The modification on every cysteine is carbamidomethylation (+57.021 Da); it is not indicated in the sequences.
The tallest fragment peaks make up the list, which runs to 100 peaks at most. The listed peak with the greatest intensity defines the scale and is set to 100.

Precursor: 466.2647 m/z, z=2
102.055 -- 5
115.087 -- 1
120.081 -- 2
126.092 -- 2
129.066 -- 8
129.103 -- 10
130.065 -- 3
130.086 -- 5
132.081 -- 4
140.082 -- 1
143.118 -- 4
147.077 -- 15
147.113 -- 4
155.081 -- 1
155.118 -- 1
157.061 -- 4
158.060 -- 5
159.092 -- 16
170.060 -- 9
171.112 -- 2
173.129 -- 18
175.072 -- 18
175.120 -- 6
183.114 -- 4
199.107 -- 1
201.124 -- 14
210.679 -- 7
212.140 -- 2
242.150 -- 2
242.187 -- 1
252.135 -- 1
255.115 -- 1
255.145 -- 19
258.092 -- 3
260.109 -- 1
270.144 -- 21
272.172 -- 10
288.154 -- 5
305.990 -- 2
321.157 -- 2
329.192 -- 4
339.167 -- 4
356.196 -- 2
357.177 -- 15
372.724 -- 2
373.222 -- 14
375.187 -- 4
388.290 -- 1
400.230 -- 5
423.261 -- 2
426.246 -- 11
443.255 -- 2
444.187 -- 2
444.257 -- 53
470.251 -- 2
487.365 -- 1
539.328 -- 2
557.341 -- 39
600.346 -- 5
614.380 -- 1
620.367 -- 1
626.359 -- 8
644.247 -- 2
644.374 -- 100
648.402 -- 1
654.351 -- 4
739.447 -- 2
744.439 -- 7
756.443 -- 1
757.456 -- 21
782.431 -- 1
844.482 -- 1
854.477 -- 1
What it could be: {"SSLSIATPR": "firm, 99%"}
Formula: C39H70N12O14 | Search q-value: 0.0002 | Protein: Phosphoribosylformylglycinamidine synthase (purL, Q18CW3) | Protein positions: 998-1006 | Taxon: Clostridioides difficile | Observed mass: 930.515 Da | Order taken from the database: none
Assigned peaks:
147.077	a2
157.061	b2-H2O
171.112	internal-TP-CO
173.129	internal-SL-CO
175.072	b2
175.120	y1
183.114	internal-SL-H2O
199.107	internal-TP
201.124	internal-SL
255.145	y2-NH3
270.144	b3-H2O
272.172	y2
288.154	b3
356.196	y3-NH3
357.177	b4-H2O
373.222	y3
375.187	b4
426.246	y4-H2O
444.257	y4
539.328	y5-H2O
557.341	y5
626.359	y6-H2O
644.374	y6
739.447	y7-H2O
757.456	y7
844.482	y8

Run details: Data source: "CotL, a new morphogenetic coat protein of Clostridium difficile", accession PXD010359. Species of origin: Clostridioides difficile 630. Sample conditions: strain: 630; material: spores; extract: total spore proteins, urea 8 M. The proteins underwent trypsin digestion. Note that the data were acquired on Q Exactive HF with HCD fragmentation.